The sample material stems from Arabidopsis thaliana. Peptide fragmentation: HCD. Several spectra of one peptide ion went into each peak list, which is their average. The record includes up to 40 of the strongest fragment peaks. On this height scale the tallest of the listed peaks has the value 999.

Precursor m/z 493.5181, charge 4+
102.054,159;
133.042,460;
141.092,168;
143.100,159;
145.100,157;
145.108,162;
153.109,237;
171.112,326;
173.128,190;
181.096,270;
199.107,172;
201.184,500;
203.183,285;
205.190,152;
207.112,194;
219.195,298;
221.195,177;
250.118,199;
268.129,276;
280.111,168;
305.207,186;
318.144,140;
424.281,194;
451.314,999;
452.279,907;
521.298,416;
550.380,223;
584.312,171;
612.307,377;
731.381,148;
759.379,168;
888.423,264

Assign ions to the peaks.
451.314 [y_1], 550.380 [y_2], 452.279 [b_1], 612.307 [b_2], 759.379 [b_3], 888.423 [b_4], 424.281 [a_1], 584.312 [a_2], 731.381 [a_3], 102.054 [imm(E)], 133.042 [imm(C(cam))], 305.207 [intact tag]

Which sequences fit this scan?
(itraq8)-FC(cam)FEPTSFTVK(itraq8) - 99%

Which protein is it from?
Oxygen-evolving enhancer protein 1-1, chloroplastic (PSBO1, P23321), residues 136 to 146; number of other genes with the same peptide: 1.

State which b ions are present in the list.
b1, b2, b3 and b4.

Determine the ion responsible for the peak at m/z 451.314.
At m/z 451.314: y_1, corresponding to the last residue (K), charge 1+.